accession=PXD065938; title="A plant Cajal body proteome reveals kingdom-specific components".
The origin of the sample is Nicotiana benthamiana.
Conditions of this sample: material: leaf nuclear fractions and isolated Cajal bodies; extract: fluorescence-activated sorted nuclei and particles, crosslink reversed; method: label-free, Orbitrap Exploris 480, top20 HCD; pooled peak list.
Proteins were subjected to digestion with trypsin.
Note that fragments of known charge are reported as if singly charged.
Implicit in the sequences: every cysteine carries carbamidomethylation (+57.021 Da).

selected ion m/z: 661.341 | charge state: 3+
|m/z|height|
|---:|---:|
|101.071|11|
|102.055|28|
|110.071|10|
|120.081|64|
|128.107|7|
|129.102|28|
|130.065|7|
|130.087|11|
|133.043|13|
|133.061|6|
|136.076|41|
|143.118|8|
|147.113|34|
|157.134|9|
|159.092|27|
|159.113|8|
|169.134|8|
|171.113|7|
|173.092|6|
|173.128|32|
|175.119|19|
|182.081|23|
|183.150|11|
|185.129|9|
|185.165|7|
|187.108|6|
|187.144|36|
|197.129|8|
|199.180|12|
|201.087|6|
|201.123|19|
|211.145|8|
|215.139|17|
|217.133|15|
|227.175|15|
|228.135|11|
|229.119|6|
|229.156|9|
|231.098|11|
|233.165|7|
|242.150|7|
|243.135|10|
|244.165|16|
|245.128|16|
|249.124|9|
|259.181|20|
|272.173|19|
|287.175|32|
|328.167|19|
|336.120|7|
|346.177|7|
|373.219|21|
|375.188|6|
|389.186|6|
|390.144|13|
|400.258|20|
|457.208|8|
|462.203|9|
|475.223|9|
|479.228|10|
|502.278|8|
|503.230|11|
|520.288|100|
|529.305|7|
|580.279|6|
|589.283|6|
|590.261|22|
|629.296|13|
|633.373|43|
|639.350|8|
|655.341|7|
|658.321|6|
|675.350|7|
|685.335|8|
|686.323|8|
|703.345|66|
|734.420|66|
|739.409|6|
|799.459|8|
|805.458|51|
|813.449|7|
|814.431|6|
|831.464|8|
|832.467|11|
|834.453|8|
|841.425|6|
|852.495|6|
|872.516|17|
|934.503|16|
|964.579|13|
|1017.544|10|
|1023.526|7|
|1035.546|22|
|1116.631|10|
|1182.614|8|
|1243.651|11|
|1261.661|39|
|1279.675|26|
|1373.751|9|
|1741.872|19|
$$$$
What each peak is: 520.288 = y4; 734.420 = y6; 703.345 = b6; 120.081 = Imm-F; 805.458 = y7; 633.373 = y5; 1261.661 = y11-H2O; 187.144 = internal-TL-CO; 173.128 = a2; 287.175 = a3; 102.055 = Imm-E; 1279.675 = y11; 590.261 = b5; 1035.546 = y9; 373.219 = y3; 201.123 = b2; 328.167 = internal-PFT-H2O; 272.173 = y2; 175.119 = y1; 215.139 = internal-TL; 934.503 = y8; 245.128 = internal-PF; 217.133 = internal-PF-CO; 390.144 = internal-NM[+15.9949]Q; 503.230 = internal-LNM[+15.9949]Q; 183.150 = internal-IP-CO; 101.071 = Imm-Q; 228.135 = internal-LN; 231.098 = internal-TE; 1017.544 = y9-H2O; 475.223 = internal-PFTE; 462.203 = b4; 249.124 = internal-FT; 686.323 = b6-NH3; 639.350 = b6-CH4SO; 211.145 = internal-IP; 1182.614 = y10; 197.129 = internal-TL-H2O; 502.278 = y4-H2O; 685.335 = b6-H2O; 346.177 = internal-PFT; 655.341 = precursor-H2O³⁺; 242.150 = internal-QI; 675.350 = a6; 173.092 = internal-AT; 389.186 = internal-M[+15.9949]QI; 201.087 = internal-EA
Match: SLNM[+15.9949]QIPFTEATLFTPR (firm)
Molecular formula: C89H140N22O27S | Calculated mass: 1980.9979 Da | Explained intensity: 62% | Backbone bonds with an ion: 14 of 16 | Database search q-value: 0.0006 | Neutral mass: 1981.001 Da | Residues whose order the peaks leave open: S1-L2, N3-M4